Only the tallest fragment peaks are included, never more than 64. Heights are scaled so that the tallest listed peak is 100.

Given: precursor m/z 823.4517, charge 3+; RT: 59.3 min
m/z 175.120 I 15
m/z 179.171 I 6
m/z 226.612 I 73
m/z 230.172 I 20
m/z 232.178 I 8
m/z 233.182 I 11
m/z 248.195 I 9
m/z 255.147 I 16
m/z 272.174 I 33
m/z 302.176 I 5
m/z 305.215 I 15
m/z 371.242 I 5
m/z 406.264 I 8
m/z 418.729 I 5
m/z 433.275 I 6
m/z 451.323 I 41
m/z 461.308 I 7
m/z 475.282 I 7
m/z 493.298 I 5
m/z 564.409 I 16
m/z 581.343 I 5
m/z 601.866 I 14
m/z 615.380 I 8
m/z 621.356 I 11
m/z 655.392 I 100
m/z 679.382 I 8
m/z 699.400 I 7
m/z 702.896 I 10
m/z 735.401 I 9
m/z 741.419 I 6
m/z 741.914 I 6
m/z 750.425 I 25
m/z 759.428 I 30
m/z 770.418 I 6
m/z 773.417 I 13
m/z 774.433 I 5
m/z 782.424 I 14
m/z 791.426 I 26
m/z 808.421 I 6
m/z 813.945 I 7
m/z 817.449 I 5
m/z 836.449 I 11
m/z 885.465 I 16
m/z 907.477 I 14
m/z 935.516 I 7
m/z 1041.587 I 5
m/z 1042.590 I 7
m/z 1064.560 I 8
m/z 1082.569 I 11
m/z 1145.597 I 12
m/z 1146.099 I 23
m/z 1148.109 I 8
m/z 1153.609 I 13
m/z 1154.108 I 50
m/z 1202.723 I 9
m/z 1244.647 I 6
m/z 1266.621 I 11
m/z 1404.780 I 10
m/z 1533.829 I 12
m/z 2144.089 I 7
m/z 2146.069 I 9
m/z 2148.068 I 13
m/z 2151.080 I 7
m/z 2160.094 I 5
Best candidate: (tmtpro)-TSQNTVESDK(tmtpro)DGNLVPR, probability 99%
PTMs: a TMTpro tag on the N-terminus and a TMTpro tag on K10; Formula: C91[13C]14H176N26[15N]4O37; Calculated monoisotopic mass: 2467.3164 Da; Bonds covered: 13 of 16; Stretches of unproven order: S8-D9, G12-L14
Peak labels: 655.392: y6, 272.174: y2, 255.147: y2-NH3, 175.120: y1, 305.215: intact tag, 907.477: b11^2, 601.866: y8^2, 1533.829: y11, 621.356: b3, 1266.621: b9, 836.449: b5, 702.896: y10^2, 1404.780: y10, 735.401: b4, 1202.723: y8, 406.264: b1, 1064.560: b7, 935.516: b6, 475.282: b2-H2O, 770.418: y7, 371.242: y3, 581.343: y5-NH3, 493.298: b2, 817.449: parent-H2O^3

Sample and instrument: The biological source of the sample is Mus musculus. Sample conditions: run type: fraction series; material: neocortex; fraction: basic pH fraction 54. The protease here was trypsin. Setup: Orbitrap Exploris 480, HCD.